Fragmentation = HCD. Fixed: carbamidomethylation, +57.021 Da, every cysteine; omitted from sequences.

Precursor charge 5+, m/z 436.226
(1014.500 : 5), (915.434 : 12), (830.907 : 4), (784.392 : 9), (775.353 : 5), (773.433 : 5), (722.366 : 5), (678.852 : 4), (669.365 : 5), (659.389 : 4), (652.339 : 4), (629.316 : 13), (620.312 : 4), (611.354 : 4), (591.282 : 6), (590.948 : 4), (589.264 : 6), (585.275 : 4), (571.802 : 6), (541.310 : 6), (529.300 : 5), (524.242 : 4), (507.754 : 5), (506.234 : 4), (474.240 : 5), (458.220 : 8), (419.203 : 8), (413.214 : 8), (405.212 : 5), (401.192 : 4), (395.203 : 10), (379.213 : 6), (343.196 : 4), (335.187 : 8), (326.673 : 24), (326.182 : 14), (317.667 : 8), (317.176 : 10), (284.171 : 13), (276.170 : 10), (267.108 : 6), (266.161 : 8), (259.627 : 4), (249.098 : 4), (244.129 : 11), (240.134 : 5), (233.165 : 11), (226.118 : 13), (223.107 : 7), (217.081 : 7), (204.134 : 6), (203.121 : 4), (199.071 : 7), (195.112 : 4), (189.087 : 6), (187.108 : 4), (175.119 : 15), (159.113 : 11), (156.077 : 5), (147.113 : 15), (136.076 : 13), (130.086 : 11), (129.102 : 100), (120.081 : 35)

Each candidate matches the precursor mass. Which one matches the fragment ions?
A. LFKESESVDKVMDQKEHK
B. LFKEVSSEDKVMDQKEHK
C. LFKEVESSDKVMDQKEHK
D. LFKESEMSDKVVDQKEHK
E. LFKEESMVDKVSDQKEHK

A.

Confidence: almost certain, 99%
Fragment annotation: 147.113: y1 +K; 284.171: y2 +H; 413.214: y3 +E; 541.310: y4 +K; 669.365: y5 +Q; 335.187: y5(2+); 784.392: y6 +D; 915.434: y7 +M; 458.220: y7(2+); 1014.500: y8 +V; 507.754: y8(2+); 571.802: y9(2+) +K; 629.316: y10(2+) +D; 678.852: y11(2+) +V; 722.366: y12(2+) +S; 129.102: y1-H2O; 130.086: y1-NH3; 266.161: y2-H2O; 395.203: y3-H2O; 652.339: y5-NH3; 326.182: y5-H2O(2+); 326.673: y5-NH3(2+); 620.312: y10-H2O(2+); 233.165: a2; 343.196: internal VDK; 405.212: internal FKE; 474.240: internal DKVM; 120.081: immonium F